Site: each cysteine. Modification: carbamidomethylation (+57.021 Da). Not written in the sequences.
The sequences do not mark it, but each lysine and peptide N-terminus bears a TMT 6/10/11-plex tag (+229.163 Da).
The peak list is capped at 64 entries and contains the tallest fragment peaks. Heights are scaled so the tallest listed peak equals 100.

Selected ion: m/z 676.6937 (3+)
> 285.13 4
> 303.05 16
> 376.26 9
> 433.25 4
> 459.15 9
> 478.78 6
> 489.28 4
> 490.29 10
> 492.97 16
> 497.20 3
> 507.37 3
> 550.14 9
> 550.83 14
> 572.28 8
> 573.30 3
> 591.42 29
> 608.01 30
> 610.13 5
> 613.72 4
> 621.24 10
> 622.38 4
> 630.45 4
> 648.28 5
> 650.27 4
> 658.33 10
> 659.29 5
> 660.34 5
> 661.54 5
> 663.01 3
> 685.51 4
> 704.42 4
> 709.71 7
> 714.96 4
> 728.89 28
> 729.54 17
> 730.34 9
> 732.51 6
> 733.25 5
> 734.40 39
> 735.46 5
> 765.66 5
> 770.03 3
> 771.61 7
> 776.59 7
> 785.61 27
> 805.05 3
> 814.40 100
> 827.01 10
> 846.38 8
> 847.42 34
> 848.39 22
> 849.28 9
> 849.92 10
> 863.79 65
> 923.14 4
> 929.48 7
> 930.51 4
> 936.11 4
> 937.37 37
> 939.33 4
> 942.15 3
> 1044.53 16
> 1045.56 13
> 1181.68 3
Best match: DYLLLHDDELLGVFH
P(correct): 99%
Mods: only the fixed ones | Backbone bonds with an ion: 10 of 14 | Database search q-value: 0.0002 | Species: Paratrimastix pyriformis
Annotated peaks:
285.13 → y2-H2O
303.05 → y2
459.15 → y4
492.97 → b6++
550.14 → b7++
572.28 → y5
573.30 → y5 M+1
591.42 → y10++
608.01 → b8++
621.24 → b3
622.38 → b3 M+1
704.42 → y12++
728.89 → b10++
734.40 → b4
735.46 → b4 M+1
785.61 → b11++
814.40 → y7
847.42 → b5
848.39 → b5 M+1
863.79 → b13++
929.48 → y8
930.51 → y8 M+1
937.37 → b14++
1044.53 → y9
1045.56 → y9 M+1

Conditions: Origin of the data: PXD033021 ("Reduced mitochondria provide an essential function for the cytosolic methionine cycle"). The sample was obtained from Paratrimastix pyriformis. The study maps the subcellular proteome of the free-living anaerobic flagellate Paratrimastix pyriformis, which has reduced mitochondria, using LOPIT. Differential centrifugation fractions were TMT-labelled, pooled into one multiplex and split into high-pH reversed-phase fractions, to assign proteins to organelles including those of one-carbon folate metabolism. The sample: material: cells; tmt channels: differential centrifugation subcellular fractions (LOPIT). The digest was prepared with trypsin. Fragmentation by CID; spectra measured on Orbitrap Fusion. The fragment scans are low resolution (about ±0.5 m/z).